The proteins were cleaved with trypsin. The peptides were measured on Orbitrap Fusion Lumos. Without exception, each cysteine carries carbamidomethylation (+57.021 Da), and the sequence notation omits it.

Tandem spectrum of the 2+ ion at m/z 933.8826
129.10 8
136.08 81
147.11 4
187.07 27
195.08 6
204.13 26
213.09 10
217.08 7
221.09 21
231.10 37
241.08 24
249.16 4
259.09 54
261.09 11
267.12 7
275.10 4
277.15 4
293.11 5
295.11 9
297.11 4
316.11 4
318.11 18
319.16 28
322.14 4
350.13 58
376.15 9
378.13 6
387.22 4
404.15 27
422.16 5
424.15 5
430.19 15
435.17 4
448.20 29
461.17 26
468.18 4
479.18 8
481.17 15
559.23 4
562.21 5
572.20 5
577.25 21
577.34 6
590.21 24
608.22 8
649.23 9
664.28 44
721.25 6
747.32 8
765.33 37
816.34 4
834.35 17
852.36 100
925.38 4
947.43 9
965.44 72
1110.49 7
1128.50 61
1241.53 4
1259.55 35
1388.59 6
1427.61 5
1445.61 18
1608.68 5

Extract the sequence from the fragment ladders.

With a charge of 2+, the precursor at m/z 933.8826 amounts to 1865.751 Da as a neutral molecule.

y ladder from the C-terminus, baseline water + proton = 19.018:
y1 147.11: +128.09 = K
y2 204.13: +57.02 = G
y3 319.16: +115.03 = D
y4 448.20: +129.04 = E
y5 577.25: +129.05 = E
y6 664.28: +87.03 = S
y7 765.33: +101.05 = T
y8 852.36: +87.03 = S
y9 965.44: +113.08 = L/I
y10 1128.50: +163.06 = Y
y11 1259.55: +131.05 = M
y12 1388.59: +129.04 = E
y13 1445.61: +57.02 = G
y14 1608.68: +163.07 = Y
From the end of the y ladder to the whole peptide (MH+): 258.08 = possibly E + E

In the b series, reading runs from the N-terminus and begins at a proton (1.007):
b2 259.09: +258.08 = possibly E + E
b3 422.16: +163.07 = Y
b4 479.18: +57.02 = G
b5 608.22: +129.04 = E

Sequence with mass gaps: {258.08}YGEMYLSTSEEDGK. L = Leu or Ile.

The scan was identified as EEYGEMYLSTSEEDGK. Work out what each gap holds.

The gap of 258.08 is EE, calculated 258.085.
Whole peptide: calculated 1865.751 Da, measured 1865.751.

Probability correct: 99%
Explained peaks:
- y8, 852.36
- imm Y, 136.08
- y9, 965.44
- y10, 1128.50
- int EYG, 350.13
- b2, 259.09
- y6, 664.28
- a2, 231.10
- y7, 765.33
- y11, 1259.55
- y4, 448.20
- y3, 319.16
- b3-H2O, 404.15
- int GE, 187.07
- y2, 204.13
- b4-H2O, 461.17
- b2-H2O, 241.08
- b5-H2O, 590.21
- y5, 577.25
- int YG, 221.09
- int GEM, 318.11
- y13, 1445.61
- y8-H2O, 834.35
- y4-H2O, 430.19
- int YGEM, 481.17
- int EM, 261.09
- y9-H2O, 947.43
- int MY, 295.11
- y1-H2O, 129.10
- y7-H2O, 747.32
- b5, 608.22
- b4, 479.18
- int MY-CO, 267.12
- int SE, 217.08
- y10-H2O, 1110.49
- y12, 1388.59
- b6-H2O, 721.25
- b3, 422.16
- int EMY, 424.15
- int EY, 293.11
- y13-H2O, 1427.61
- y14, 1608.68
- int YL, 277.15
- y5-H2O, 559.23
- int YL-CO, 249.16
- int EY-H2O, 275.10
- y1, 147.11
- precursor-NH3++, 925.38
- y11-H2O, 1241.53